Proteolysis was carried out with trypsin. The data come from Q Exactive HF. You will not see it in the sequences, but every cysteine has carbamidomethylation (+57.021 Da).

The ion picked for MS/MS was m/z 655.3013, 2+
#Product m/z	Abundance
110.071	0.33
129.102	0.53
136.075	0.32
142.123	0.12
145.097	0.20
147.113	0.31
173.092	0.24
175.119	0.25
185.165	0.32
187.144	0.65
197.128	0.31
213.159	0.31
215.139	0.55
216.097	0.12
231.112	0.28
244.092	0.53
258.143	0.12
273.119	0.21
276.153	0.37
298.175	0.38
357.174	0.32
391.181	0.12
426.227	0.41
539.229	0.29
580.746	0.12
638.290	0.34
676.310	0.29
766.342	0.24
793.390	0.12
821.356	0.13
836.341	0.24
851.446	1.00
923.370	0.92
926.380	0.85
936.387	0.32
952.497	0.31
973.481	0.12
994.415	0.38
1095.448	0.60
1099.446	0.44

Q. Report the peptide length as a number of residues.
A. 12 residues.

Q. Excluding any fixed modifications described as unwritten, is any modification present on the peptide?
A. Modifications to report: none.

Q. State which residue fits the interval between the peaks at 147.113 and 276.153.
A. Observed 129.040, residue mass 129.043, matched to glutamate (E).

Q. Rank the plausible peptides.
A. LTTASCGDIDEK (99%)

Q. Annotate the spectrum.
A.
- y1-18, 129.102
- y1, 147.113
- a2, 187.144
- b2-18, 197.128
- b2, 215.139
- y2-18, 258.143
- y2, 276.153
- b3-18, 298.175
- y3, 391.181
- y10-18^2+, 539.229
- y6, 676.310
- y7, 836.341
- y8, 923.370
- y9, 994.415
- y10, 1095.448